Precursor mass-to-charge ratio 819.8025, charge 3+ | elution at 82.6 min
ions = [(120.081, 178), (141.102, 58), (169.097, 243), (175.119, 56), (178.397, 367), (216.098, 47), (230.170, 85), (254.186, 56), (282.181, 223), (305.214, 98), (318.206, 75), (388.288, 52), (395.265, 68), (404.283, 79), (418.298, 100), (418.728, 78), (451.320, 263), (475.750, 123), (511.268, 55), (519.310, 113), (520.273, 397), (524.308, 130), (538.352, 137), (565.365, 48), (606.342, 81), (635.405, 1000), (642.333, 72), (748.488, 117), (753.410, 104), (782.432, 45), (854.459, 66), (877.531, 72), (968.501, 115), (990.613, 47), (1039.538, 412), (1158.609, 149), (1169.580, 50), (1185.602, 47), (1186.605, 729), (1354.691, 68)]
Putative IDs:
* (+304.21)-VDSFTNAFPAILEIPSK(+304.21) | 0.99
Modifications: a TMTpro tag on the N-terminus and a TMTpro tag on K17
Chemical formula: C102[13C]14H183N21[15N]4O32
Calculated monoisotopic mass: 2456.3812 Da
Matched intensity: 75%
Cleavages seen: 15 of 16
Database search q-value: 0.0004
Source protein: V-type proton ATPase subunit F (VMA7, P39111)
Precursor neutral mass: 2456.386 Da
Peak assignments: immonium F at 120.081, internal PA-CO at 141.102, internal PA at 169.097, internal TN at 216.098, internal PAI at 282.181, intact tag at 305.214, y3 2+ at 318.206, internal PAIL at 395.265, b1 at 404.283, y1 at 451.320, b2 at 519.310, internal PAILE at 524.308, y2 at 538.352, b3 at 606.342, y3 at 635.405, y4 at 748.488, b4 at 753.410, b5 at 854.459, y5 at 877.531, b6 at 968.501, y6 at 990.613, b7 at 1039.538, a8 at 1158.609, b8-NH3 at 1169.580, b8 at 1186.605, b10 at 1354.691

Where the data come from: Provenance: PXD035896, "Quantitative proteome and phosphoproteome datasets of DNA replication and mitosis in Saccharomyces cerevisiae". The sample was sourced from Saccharomyces cerevisiae. Sample conditions: strain: W303; material: cells; genotype: wild type; medium: YEPD (yeast extract, peptone, glucose); method: TMT isobaric labelling. The sample was digested using trypsin. Fragment ions were generated by HCD.